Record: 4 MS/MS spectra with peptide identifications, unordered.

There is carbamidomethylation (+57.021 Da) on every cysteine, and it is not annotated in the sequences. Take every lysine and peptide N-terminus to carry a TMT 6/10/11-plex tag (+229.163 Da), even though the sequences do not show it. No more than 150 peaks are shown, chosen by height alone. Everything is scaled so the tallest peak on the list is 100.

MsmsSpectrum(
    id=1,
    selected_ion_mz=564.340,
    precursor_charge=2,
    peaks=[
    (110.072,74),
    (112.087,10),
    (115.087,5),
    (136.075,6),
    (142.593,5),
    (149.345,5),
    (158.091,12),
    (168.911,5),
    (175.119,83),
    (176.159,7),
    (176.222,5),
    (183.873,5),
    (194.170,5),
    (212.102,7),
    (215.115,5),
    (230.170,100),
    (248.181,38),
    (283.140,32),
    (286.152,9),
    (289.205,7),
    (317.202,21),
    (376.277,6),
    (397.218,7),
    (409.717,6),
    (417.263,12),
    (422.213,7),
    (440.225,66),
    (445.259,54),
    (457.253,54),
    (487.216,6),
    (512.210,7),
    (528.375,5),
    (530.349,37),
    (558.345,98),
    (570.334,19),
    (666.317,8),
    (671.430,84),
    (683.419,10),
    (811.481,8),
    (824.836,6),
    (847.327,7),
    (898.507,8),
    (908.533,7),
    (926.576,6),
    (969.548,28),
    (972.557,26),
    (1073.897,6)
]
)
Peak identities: 112.087: imm(R-NH3); 158.091: y(1)-NH3; 175.119: y(1); 230.170: whole tag; 283.140: internal-PGQ; 286.152: y(2)-NH3; 289.205: a(1); 317.202: b(1); 417.263: a(2); 440.225: y(4)-NH3; 445.259: b(2); 457.253: y(4); 530.349: a(3); 558.345: b(3); 570.334: y(5); 671.430: b(4); 683.419: y(6); 811.481: y(7)
Best candidate: SQLLPGQR, 0.99
Modifications: only the fixed ones
Specificity: one end was not made by the enzyme

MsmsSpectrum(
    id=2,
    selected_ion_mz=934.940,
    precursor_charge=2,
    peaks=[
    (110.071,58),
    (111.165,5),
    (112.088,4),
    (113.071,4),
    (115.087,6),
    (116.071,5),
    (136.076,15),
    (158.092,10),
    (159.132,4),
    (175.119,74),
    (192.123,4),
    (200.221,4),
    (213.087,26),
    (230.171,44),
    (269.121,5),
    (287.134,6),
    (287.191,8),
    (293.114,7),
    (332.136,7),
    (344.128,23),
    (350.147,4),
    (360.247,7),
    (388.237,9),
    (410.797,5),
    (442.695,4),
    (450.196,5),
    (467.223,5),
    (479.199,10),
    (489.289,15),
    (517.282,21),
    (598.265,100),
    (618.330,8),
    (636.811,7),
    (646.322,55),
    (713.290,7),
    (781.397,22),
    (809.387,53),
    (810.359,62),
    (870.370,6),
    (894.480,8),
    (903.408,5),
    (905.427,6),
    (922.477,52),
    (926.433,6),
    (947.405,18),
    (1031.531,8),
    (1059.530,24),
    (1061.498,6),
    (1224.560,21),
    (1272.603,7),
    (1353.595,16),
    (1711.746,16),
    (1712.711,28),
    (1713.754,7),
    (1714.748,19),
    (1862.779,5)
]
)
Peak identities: 110.071: imm(H); 112.088: imm(R-NH3); 136.076: imm(Y); 158.092: y(1)-NH3; 175.119: y(1); 213.087: internal-PD; 230.171: whole tag; 287.134: y(2)-NH3; 287.191: b(1); 293.114: internal-EY; 344.128: internal-PDM; 350.147: internal-HPD; 360.247: a(2); 388.237: b(2); 450.196: y(3)-NH3; 467.223: y(3); 489.289: a(3); 517.282: b(3); 598.265: y(4); 618.330: a(4); 646.322: b(4); 713.290: y(5); 781.397: a(5); 809.387: b(5); 894.480: a(6); 922.477: b(6); 926.433: precursor-NH3++; 947.405: y(7); 1031.531: a(7); 1059.530: b(7)
Best candidate: GTEEYLHPDMYER, 0.99
Modifications: only the fixed ones
Specificity: one end was not made by the enzyme

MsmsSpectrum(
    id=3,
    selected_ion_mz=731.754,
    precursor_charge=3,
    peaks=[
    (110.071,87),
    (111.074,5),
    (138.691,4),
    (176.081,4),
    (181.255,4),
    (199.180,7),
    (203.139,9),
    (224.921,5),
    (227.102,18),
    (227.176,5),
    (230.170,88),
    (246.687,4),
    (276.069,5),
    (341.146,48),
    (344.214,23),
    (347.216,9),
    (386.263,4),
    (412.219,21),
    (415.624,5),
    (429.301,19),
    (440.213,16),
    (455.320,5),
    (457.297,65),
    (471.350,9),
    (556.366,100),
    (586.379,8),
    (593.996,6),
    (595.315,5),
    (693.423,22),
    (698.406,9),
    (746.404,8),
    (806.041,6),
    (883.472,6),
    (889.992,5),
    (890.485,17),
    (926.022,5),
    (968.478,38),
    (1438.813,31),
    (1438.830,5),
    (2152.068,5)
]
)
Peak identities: 110.071: imm(H); 111.074: imm(H) iso1; 199.180: internal-LL-CO; 203.139: y(2); 227.102: internal-PE; 227.176: internal-LL; 230.170: whole tag; 341.146: internal-PEN; 344.214: b(1); 347.216: b(4)++; 429.301: a(2); 440.213: internal-PENV; 455.320: internal-KP; 457.297: b(2); 471.350: internal-LK; 556.366: b(3); 586.379: internal-DLK; 693.423: b(4); 698.406: internal-KPEN; 746.404: internal-CDLK; 889.992: b(11)++; 968.478: b(6); 1438.830: b(8)
Best candidate: NIVHCDLKPENVLLA, 0.99
Modifications: only the fixed ones
Specificity: one end was not made by the enzyme

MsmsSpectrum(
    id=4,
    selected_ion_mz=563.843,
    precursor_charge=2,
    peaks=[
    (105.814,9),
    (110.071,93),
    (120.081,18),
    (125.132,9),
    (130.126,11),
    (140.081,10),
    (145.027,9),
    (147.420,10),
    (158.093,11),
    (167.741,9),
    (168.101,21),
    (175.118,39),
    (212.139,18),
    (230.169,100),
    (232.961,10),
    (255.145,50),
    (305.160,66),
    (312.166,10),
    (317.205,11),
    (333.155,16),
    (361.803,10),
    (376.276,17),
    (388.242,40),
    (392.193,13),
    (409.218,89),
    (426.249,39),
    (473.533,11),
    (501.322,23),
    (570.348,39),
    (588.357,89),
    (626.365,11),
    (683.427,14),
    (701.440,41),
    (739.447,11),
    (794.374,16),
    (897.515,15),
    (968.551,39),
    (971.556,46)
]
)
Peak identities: 158.093: y(1)-NH3; 175.118: y(1); 230.169: whole tag; 255.145: y(2)-NH3; 312.166: y(3)-NH3; 317.205: b(1); 388.242: b(2); 409.218: y(4)-NH3; 426.249: y(4); 501.322: b(3); 570.348: b(4)-H2O; 588.357: b(4); 626.365: y(6); 683.427: b(5)-H2O; 701.440: b(5); 739.447: y(7)
Best candidate: SAISLPGPR, 0.99
Modifications: only the fixed ones
Specificity: one end was not made by the enzyme

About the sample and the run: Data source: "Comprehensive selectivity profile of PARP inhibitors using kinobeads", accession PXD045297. The sample was prepared from Homo sapiens. Lysate mix (HEK293, K-562, placenta, HepG2) incubated with kinobeads and inhibitor dose series (30 uM start, 5-fold dilution); TMT labelled, no offline fractionation, Orbitrap LC-MS/MS. Digestion enzyme: trypsin.